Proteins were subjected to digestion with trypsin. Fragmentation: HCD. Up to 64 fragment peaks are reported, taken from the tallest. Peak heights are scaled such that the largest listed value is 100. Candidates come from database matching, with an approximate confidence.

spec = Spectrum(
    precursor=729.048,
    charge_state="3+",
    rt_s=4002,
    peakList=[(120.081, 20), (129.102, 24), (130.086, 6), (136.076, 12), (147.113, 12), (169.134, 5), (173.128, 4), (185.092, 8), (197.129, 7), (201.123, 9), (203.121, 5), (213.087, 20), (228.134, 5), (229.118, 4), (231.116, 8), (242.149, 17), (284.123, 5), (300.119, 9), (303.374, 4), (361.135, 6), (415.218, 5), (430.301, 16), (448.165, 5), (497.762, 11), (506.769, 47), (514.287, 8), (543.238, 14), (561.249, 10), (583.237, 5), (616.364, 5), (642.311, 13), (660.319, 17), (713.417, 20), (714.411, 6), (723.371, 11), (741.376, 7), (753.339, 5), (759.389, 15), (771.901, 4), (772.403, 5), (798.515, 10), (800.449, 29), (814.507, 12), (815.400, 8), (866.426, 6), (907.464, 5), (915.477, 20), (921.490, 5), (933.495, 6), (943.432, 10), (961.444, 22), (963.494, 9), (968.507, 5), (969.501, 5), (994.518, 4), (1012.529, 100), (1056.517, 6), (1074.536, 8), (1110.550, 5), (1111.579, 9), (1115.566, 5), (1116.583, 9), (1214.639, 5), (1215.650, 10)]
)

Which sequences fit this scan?
SGDTSIVVSDIVPDSPADGLLK
P(correct): 99%

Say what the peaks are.
1012.53 -> y10, 506.77 -> y10++, 800.45 -> y8, 129.10 -> y1-H2O, 961.44 -> b10, 213.09 -> int(PD), 713.42 -> y7, 915.48 -> y9, 660.32 -> b7, 430.30 -> y4, 759.39 -> b8, 543.24 -> b6-H2O, 642.31 -> b7-H2O, 147.11 -> y1, 723.37 -> precursor-NH3+++, 497.76 -> y10-H2O++, 561.25 -> b6, 943.43 -> b10-H2O, 300.12 -> int(PDS), 201.12 -> int(SI), 185.09 -> int(SP), 1074.54 -> b11, 741.38 -> b8-H2O, 197.13 -> int(VP), 1056.52 -> b11-H2O, 361.14 -> b4, 130.09 -> y1-NH3, 583.24 -> int(PDSPAD), 448.17 -> b5, 169.13 -> int(VP-CO), 284.12 -> int(PAD), 415.22 -> int(VSDI), 616.36 -> y6, 229.12 -> int(DI), 173.13 -> int(SI-CO), 994.52 -> y10-H2O

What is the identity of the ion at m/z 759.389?
At m/z 759.389: b8, corresponding to the first 8 residues (SGDTSIVV), charge 1+.

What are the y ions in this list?
y1, y4, y6, y7, y8, y9 and y10.